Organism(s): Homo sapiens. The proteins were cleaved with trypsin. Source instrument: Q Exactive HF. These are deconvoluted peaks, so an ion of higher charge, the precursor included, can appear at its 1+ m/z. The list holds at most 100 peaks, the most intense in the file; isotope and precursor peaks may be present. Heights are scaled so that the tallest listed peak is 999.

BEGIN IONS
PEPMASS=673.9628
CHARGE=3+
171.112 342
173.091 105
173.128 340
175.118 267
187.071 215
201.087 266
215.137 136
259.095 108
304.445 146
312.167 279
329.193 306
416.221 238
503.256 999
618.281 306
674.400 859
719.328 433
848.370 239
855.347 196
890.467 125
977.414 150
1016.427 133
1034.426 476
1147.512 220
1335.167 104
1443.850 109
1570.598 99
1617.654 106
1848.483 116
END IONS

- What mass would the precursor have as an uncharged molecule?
  A neutral mass of 2018.867 Da follows from (m/z − 1.00728) × 3.

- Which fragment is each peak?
  503.26 y(5)
1034.43 y(10)
719.33 y(7)
171.11 b(2)
329.19 y(3)
618.28 y(6)
312.17 y(3)-NH3
175.12 y(1)
201.09 internal-AE
848.37 y(8)
416.22 y(4)
1147.51 y(11)
187.07 internal-GE
855.35 b(9)-H2O
977.41 y(9)
1016.43 y(10)-H2O
173.09 internal-AE-CO

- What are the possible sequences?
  {"AVAEEDNGSIGEETDSSPGR": "very strong, 99%"}